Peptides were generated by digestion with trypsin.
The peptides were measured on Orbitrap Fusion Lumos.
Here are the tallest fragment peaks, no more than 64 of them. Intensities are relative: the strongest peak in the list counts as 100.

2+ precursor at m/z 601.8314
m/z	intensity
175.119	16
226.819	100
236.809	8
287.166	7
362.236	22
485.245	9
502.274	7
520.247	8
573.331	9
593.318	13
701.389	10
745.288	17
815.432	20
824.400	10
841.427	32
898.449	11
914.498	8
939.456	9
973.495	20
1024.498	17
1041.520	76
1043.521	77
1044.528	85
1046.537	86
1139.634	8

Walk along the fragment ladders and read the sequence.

Taking the precursor at m/z 601.8314 with its charge of 2+, we get a neutral mass of 1201.648 Da.

Reading from the C-terminal end, the y series starts at water plus a proton (19.018):
y1 175.119: +156.101 = R
y? 502.274: +327.155 = a stretch that the mass alone does not identify
y? 841.427: +339.153 = a stretch that the mass alone does not identify
Final y -> MH+: 361.23 = G with the terminal +304.21

b series, reading in from the N-terminus, initial value a proton (1.007):
b1 362.236: +361.229 = G with the terminal +304.21
b? 573.331: +211.095 = possibly N + P (order not shown)
b? 701.389: +128.058 = Q
b? 815.432: +114.043 = N
b? 914.498: +99.066 = V
Beyond the last b ion, up to the whole peptide (MH+, less water): 270.15 = possibly N + R (order not shown)

The complement of y 175.119 lies 114.05 from b 914.498: N

These singly charged ions give only part of the sequence: [TMTpro]-G<211.095>QNVNR.

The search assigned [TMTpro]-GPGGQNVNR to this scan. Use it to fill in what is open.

211.095 = PGG (calculated 211.096)
Its calculated mass is 1201.649 Da, and the precursor gives 1201.648.

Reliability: 99%
Peak assignments: y8 (841.427); b1 (362.236); b6 (815.432); y1 (175.119); p-NH3++ (593.318); y8-NH3 (824.400); b5 (701.389); y4-NH3 (485.245); b4 (573.331); b7 (914.498); y4 (502.274)